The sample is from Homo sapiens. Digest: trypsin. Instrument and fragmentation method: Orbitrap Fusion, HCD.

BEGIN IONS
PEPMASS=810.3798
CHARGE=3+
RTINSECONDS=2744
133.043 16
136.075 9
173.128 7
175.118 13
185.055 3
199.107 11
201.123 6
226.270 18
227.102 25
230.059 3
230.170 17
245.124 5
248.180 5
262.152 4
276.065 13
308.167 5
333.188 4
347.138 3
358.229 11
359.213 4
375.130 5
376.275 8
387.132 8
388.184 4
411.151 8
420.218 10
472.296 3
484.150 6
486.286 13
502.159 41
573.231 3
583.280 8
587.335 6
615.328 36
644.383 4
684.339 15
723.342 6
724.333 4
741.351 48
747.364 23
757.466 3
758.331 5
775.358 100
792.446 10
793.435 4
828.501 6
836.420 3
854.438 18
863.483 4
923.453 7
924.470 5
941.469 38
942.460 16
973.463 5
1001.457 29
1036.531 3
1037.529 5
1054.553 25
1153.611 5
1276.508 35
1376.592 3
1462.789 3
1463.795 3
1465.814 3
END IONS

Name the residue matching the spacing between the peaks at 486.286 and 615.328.
Observed difference: 129.042. Matching residue: glutamate (E). Residue mass: 129.043.

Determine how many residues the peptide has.
Its length is 19 residues.

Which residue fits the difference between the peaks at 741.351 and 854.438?
Subtraction gives 113.087, which matches the residue mass of leucine or isoleucine (L/I) (113.084).

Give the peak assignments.
  175.12 y1
  262.15 y2
  333.19 y3
  420.22 y4
  583.28 y5
  684.34 y6
  741.35 y7
  854.44 y8
  941.47 y9
  1054.55 y10
  1153.61 y11
  358.23 b1
  486.29 b2
  615.33 b3
  775.36 b4
  1001.46 b6
  1276.51 b8
  245.12 y2-NH3
  723.34 y7-H2O
  724.33 y7-NH3
  836.42 y8-H2O
  923.45 y9-H2O
  1036.53 y10-H2O
  1037.53 y10-NH3
  758.33 b4-NH3
  587.34 a3
  747.36 a4
  973.46 a6
  173.13 internal LS-CO
  199.11 internal PE-CO
  201.12 internal LS
  227.10 internal PE
  276.07 internal C[Carbamidomethyl]D
  375.13 internal C[Carbamidomethyl]DV
  387.13 internal EC[Carbamidomethyl]P
  502.16 internal PEC[Carbamidomethyl]D
  133.04 imm. C(cam)
  136.08 imm. Y
  230.17 cleaved tag

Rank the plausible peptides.
[TMT6plex]-QQEC[Carbamidomethyl]PEC[Carbamidomethyl]DVLSLGTYSASR
Certainty: confident

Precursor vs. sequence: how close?
Against the calculated m/z of 810.3807, the error is -1.1 ppm.

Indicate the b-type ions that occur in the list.
b1, b2, b3, b4, b6 and b8.

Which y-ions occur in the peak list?
y1, y2, y3, y4, y5, y6, y7, y8, y9, y10 and y11.